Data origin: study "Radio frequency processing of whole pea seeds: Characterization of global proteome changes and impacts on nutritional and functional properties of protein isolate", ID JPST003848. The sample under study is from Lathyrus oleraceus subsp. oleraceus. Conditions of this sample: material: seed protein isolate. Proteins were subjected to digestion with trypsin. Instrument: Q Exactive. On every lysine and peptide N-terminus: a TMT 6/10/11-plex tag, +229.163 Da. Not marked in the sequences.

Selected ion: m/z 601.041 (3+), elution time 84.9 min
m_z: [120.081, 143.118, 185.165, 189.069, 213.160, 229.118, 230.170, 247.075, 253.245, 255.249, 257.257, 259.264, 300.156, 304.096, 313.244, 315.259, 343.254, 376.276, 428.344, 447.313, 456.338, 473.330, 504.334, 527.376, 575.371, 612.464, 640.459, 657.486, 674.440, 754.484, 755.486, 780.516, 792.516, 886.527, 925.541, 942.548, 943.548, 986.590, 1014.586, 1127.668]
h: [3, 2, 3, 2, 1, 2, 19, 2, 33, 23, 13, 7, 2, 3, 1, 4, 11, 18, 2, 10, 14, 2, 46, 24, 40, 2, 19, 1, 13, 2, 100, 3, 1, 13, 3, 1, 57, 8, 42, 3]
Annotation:
185.165	internal LV-28
189.069	internal MG
213.160	internal LV
229.118	internal LD
230.170	intact tag
247.075	internal DM
300.156	internal ALD
304.096	internal DMG
315.259	a1
343.254	b1
376.276	y1
428.344	a2
447.313	y2
456.338	b2
504.334	y3
527.376	b3
575.371	y4
612.464	a4
640.459	b4
674.440	y5
755.486	b5
886.527	b6
925.541	b7-18
943.548	b7
986.590	a8
1014.586	b8
1127.668	b9
What it could be:
  LIALDMGALVAGAK | 99%
Explained intensity: 83%; Backbone bonds with an ion: 13 of 13; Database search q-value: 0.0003; Source protein: Chaperone protein ClpB1 (KIW84_041651, A0A9D4XAN9); Residues: 238-251; Taxon: Pisum sativum; Precursor neutral mass: 1800.101 Da; Order not shown by the fragments: none